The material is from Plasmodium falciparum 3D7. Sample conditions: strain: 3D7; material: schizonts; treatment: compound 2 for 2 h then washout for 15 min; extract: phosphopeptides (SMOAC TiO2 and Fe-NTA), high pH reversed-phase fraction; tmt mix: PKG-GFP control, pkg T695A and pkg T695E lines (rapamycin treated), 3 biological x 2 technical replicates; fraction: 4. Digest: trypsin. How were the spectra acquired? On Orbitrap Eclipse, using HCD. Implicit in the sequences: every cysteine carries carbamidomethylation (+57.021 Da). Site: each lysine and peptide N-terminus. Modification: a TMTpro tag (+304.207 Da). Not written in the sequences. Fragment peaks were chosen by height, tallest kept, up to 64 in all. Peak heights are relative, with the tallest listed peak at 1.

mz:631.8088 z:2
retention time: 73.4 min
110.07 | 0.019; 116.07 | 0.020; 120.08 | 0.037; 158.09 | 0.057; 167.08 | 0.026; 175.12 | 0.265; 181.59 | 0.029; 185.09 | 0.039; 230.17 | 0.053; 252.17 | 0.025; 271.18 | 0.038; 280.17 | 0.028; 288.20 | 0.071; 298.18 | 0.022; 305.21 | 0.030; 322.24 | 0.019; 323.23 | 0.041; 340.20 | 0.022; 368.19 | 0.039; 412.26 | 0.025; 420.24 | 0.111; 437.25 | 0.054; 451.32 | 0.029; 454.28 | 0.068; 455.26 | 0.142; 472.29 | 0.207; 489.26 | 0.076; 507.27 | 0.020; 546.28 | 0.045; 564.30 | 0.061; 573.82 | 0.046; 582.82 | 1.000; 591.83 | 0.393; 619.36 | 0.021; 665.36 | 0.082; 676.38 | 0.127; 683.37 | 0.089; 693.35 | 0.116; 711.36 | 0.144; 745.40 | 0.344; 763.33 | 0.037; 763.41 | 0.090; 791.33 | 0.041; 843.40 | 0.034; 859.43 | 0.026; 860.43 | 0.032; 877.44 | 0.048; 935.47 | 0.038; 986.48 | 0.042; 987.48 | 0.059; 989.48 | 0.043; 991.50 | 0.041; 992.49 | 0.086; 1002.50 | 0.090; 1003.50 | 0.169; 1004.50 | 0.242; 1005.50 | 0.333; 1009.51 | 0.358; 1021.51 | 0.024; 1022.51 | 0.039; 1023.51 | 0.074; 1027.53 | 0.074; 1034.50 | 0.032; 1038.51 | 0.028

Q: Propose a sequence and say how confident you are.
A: DS(ph)GFPSIR (near certain, 99%)

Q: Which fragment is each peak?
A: y1 at 175.12, y2 at 288.20, y4 at 472.29, y5 at 619.36, y6 at 676.38, b1 at 420.24, b4 at 791.33, y1-NH3 at 158.09, y2-NH3 at 271.18, y4-H2O at 454.28, y4-NH3 at 455.26, y7-H3PO4 at 745.40, b2-H3PO4 at 489.26, b3-H3PO4 at 546.28, b4-H3PO4 at 693.35, b6-H3PO4 at 877.44, a4 at 763.33, parent-H3PO4 2+ at 582.82, int(PS-H2O) at 167.08, int(PS) at 185.09, int(PSI-H2O) at 280.17, int(PSI) at 298.18, imm(F) at 120.08, whole tag at 305.21

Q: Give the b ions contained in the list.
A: b1 and b4.